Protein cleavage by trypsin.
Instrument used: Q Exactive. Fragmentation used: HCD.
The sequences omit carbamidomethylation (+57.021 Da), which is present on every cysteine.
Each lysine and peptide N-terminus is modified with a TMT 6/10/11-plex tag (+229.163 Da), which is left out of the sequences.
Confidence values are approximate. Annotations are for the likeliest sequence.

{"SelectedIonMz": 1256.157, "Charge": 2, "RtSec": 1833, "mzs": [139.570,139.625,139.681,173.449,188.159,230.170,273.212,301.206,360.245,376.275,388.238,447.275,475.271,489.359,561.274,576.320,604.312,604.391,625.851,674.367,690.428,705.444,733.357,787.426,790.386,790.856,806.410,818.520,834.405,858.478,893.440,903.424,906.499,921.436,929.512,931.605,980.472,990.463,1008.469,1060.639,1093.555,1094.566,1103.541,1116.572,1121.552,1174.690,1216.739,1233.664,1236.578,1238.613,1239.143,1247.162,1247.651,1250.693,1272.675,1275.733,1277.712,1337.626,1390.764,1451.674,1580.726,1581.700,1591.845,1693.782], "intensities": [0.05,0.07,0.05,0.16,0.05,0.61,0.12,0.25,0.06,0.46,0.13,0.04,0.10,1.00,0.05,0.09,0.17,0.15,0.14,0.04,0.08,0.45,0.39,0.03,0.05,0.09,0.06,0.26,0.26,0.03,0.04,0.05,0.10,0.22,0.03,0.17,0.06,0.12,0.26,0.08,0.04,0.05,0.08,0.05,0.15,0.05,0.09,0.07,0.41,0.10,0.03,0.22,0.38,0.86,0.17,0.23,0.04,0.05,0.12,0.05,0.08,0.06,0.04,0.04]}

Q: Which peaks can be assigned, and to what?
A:
y1 +K: 376.275
y2 +L: 489.359
y3 +D: 604.391
y5 +IT: 818.520
y6 +L: 931.605
y7 +E: 1060.639
y8 +N: 1174.690
y9 +T: 1275.733
y10 +D: 1390.764
b1 +A: 301.206
b2 +S: 388.238
b3 +S: 475.271
b4 +E: 604.312
b5 +E: 733.357
b6 +T: 834.405
b7 +S: 921.436
b8 +S: 1008.469
b9 +I: 1121.552
b10 +D: 1236.578
b11 +T: 1337.626
b12 +N: 1451.674
b13 +E: 1580.726
b14 +L: 1693.782
y12-NH3++: 787.426
b7-H2O: 903.424
b8-H2O: 990.463
b9-H2O: 1103.541
a1: 273.212
a2: 360.245
a3: 447.275
a4: 576.320
a6: 806.410
a7: 893.440
a8: 980.472
a9: 1093.555
parent-H2O++: 1247.162
parent-NH3++: 1247.651
cleaved tag: 230.170
a9 13C: 1094.566

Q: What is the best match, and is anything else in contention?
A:
  ASSEETSSIDTNELITDLK (0.99)

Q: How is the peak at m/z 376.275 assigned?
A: Ion: y1. m/z: 376.275. Corresponds to the last residue (K), charge 1+.